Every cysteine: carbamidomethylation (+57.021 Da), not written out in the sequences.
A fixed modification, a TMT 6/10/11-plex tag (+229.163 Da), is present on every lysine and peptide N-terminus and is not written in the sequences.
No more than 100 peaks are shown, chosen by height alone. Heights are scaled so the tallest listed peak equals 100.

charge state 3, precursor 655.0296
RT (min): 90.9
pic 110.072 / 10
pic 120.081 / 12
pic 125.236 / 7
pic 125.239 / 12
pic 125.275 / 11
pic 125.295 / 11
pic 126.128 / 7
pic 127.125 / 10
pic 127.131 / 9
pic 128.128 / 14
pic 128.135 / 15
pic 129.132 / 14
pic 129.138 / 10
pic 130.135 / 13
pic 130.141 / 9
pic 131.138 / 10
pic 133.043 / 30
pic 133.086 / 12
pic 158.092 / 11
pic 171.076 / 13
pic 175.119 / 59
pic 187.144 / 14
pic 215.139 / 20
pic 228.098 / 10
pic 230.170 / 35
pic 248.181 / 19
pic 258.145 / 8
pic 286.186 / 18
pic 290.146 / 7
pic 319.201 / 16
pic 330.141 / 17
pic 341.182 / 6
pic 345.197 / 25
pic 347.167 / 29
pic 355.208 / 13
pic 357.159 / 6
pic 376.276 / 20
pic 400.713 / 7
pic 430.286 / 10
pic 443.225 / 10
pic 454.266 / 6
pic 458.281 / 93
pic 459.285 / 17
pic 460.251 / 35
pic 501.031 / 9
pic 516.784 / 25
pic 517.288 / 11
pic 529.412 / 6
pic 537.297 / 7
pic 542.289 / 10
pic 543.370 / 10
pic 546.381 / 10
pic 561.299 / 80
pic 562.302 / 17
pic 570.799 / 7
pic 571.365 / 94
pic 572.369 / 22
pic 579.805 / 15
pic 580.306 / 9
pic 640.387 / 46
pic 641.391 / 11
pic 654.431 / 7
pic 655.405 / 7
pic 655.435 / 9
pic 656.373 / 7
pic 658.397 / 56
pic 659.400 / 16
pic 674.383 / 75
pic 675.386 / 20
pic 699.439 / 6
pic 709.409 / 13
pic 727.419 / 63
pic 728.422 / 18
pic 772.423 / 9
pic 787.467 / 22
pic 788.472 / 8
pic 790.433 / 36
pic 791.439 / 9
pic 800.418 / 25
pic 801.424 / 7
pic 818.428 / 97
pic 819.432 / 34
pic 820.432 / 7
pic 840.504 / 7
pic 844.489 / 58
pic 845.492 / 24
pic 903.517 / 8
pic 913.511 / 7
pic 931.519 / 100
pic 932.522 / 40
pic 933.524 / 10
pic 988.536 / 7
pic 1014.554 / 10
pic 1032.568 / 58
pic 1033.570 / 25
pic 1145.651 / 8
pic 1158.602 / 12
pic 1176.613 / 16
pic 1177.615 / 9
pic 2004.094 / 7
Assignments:
  175.12 y1 +R
  290.15 y2 +D
  347.17 y3 +G
  460.25 y4 +I
  561.30 y5 +T
  674.38 y6 +L
  787.47 y7 +L
  844.49 y8 +G
  516.78 y10++ +TS
  1145.65 y11 +L
  345.20 b1 +D
  458.28 b2 +L
  571.37 b3 +I
  658.40 b4 +S
  818.43 b5 +C
  931.52 b6 +L
  1032.57 b7 +T
  1176.61 b9 +SG
  158.09 y1-NH3
  330.14 y3-NH3
  443.23 y4-NH3
  640.39 b4-H2O
  800.42 b5-H2O
  1014.55 b7-H2O
  1158.60 b9-H2O
  430.29 a2
  543.37 a3
  790.43 a5
  903.52 a6
  187.14 int. LT-CO
  215.14 int. LT
  258.15 int. SGL
  133.04 Imm-C(cam)
  230.17 whole tag
  126.13 reporter
  127.13 reporter
  127.13 reporter
  128.13 reporter
  128.14 reporter
  129.13 reporter
  129.14 reporter
  130.14 reporter
  130.14 reporter
  131.14 reporter
  459.29 b2 iso1
  517.29 y10++ iso1
  562.30 y5 iso1
  572.37 b3 iso1
  641.39 b4-H2O iso1
  659.40 b4 iso1
  675.39 y6 iso1
  788.47 y7 iso1
  791.44 a5 iso1
  801.42 b5-H2O iso1
  819.43 b5 iso1
  820.43 b5 iso2
  845.49 y8 iso1
  932.52 b6 iso1
  933.52 b6 iso2
  1033.57 b7 iso1
  1177.62 b9 iso1
Likeliest peptide: DLISCLTSGLLTIGDR
Chance of being right: 99%
Modifications: only the fixed ones; Elemental formula: C81[13C]4H148N21[15N]O28S; Theoretical neutral mass: 1962.0659 Da; Explained intensity: 78%; Bonds covered: 15 of 15; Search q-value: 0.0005

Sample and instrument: organism=Gadus morhua. The sample: material: liver. Protease: trypsin. For these measurements the instrument was Q Exactive and fragmentation was done by HCD.